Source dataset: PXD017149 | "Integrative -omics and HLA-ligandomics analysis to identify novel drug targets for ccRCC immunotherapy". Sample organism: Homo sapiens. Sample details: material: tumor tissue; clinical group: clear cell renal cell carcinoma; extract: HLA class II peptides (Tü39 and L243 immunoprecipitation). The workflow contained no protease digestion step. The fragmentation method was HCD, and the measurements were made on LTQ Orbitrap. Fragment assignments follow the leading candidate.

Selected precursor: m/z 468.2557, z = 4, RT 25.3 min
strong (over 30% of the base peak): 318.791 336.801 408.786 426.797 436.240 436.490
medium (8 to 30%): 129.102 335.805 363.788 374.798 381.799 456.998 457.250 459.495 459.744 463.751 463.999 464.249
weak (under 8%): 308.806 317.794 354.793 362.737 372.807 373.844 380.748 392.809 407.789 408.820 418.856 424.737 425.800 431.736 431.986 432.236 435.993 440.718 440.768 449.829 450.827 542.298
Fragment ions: y14^4+ at 435.993; b9^2+ at 542.298; parent-18^4+ at 463.751; parent-17^4+ at 463.999; parent-17^4+ iso1 at 464.249
Proposed peptide: EKLRRAAEEAERQRQ (prob. 0.60)